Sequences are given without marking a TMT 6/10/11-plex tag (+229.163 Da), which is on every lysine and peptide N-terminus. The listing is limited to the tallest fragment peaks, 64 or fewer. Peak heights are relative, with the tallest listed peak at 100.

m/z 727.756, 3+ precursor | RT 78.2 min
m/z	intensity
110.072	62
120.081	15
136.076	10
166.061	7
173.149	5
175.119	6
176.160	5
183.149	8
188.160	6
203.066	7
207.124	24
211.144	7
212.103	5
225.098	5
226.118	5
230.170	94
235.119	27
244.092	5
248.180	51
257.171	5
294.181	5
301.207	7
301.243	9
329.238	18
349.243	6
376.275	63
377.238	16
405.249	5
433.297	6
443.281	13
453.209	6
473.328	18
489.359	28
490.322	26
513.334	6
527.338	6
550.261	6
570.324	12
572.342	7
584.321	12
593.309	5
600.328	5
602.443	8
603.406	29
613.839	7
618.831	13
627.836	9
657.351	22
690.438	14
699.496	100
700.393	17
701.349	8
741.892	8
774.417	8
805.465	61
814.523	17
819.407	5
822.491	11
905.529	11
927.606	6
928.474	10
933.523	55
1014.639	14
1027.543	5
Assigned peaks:
376.275  y(1) +K
489.359  y(2) +L
602.443  y(3) +L
699.496  y(4) +P
814.523  y(5) +D
927.606  y(6) +I
1014.639  y(7) +S
377.238  b(1) +F
490.322  b(2) +L
603.406  b(3) +I
690.438  b(4) +S
805.465  b(5) +D
933.523  b(6) +Q
584.321  b(8)²⁺ +PH
627.836  b(9)²⁺ +S
741.892  b(11)²⁺ +ID
618.831  b(9)-H2O²⁺
349.243  a(1)
905.529  a(6)
183.149  internal PL-CO
203.066  internal SD
207.124  internal PH-CO
211.144  internal PL
225.098  internal HS
226.118  internal QP
235.119  internal PH
244.092  internal DQ
453.209  internal HSID
550.261  internal PHSID
110.072  H immonium
120.081  F immonium
230.170  cleaved tag
Likeliest peptide: FLISDQPHSIDPLLK
Certainty: 0.99
PTMs: only the fixed ones; Theoretical neutral mass: 2180.2611 Da; Share of listed intensity explained: 71%; Bonds covered: 13 of 14; Protein's organism: Equus caballus

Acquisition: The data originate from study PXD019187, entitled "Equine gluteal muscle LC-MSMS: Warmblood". Material from Equus caballus was analysed. Sample details: strain: Warmblood; material: gluteus medius muscle; mixed groups: myofibrillar myopathy and control horses in one TMT10 set; extract: RIPA buffer protein extract, tryptic peptides. Peptides were produced with trypsin as the protease. Spectra were acquired on Q Exactive HF.